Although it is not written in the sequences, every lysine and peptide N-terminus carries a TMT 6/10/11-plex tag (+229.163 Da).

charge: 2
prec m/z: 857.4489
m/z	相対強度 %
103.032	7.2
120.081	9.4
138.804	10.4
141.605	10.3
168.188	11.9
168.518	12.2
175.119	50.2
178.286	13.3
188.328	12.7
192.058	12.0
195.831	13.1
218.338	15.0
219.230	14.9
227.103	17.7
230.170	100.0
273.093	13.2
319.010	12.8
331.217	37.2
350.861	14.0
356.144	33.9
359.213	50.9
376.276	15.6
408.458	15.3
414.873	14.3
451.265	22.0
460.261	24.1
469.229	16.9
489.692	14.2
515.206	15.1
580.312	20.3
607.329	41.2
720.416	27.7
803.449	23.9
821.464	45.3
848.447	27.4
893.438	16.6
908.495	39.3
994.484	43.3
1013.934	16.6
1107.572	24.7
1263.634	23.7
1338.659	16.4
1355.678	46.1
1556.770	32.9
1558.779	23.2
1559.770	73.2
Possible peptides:
  ETFLTSPEELYR [high, 99%]
Mass error: +0.5 ppm; Matched intensity: 66%; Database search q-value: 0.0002; From protein: Activator of 90 kDa heat shock protein ATPase homolog 1 (AHSA1, A0A8C0MDY8); Residues: 213-224; Protein's organism: Canis lupus; Observed mass: 1712.883 Da; Order not fixed by the main ion series: P7-E8, L10-Y11
Peak assignments: {"tag ion": 230.170, "b1": 359.213, "y1": 175.119, "y11": 1355.678, "b5": 821.464, "y8": 994.484, "b3": 607.329, "b6": 908.495, "a1": 331.217, "internal-PEE": 356.144, "b4": 720.416, "prec-H2O++": 848.447, "y9": 1107.572, "b2": 460.261, "b5-H2O": 803.449, "b9": 1263.634, "y3": 451.265, "y4": 580.312, "internal-PE": 227.103, "internal-PEEL": 469.229, "y7": 893.438, "y11-NH3": 1338.659, "imm(F)": 120.081}

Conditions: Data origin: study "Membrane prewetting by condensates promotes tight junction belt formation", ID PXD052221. The sample derives from Canis lupus familiaris. Conditions of this sample: strain: MDCK-II. enzyme=trypsin. Recorded on Orbitrap Fusion Lumos.